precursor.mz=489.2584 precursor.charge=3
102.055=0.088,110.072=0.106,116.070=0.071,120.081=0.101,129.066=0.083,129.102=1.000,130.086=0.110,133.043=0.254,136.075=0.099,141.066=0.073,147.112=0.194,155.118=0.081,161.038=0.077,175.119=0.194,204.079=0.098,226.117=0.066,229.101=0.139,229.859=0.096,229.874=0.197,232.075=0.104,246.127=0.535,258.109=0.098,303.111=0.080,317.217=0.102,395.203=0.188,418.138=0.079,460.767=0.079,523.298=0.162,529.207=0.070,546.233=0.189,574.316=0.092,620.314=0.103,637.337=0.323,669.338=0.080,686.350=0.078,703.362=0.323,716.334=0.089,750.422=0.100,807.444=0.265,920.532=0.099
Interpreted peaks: {"175.119": "y1 +R", "395.203": "y3 +GY", "523.298": "y4 +K", "637.337": "y5 +N", "750.422": "y6 +L", "807.444": "y7 +G", "920.532": "y8 +L", "460.767": "y8^2+", "669.338": "y12^2+", "546.233": "b5", "716.334": "b7 +LG", "620.314": "y5-NH3", "529.207": "b5-NH3", "258.109": "int(AAD)", "303.111": "int(C[+57.0215]AA)", "418.138": "int(C[+57.0215]AAD)", "133.043": "immonium C(cam)", "136.075": "immonium Y"}
Interpretation: KC[+57.0215]AADLGLNKGYR (prob. 99%)
Mods: carbamidomethylation on C2; Elemental formula: C62H104N20O19S; Theoretical neutral mass: 1464.7507 Da; Intensity explained: 40%; Bonds covered: 8 of 12; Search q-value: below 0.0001; Protein match: Adenosine 5'-monophosphoramidase HINT1 (HINT1, P49773); Organism: Homo sapiens; Neutral mass: 1464.753 Da

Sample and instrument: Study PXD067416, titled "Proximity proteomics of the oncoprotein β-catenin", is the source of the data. The sample derives from Homo sapiens. Sample conditions: strain: HEK293T; material: cells, streptavidin pull-down of biotinylated proteins; treatment: biotin; dose: 500 µM biotin; time: 3 h biotin labelling; medium: DMEM with 10% fetal bovine serum. Proteins were subjected to digestion with trypsin. Mass spectrometer: LTQ Orbitrap Velos. Fragmentation method: HCD.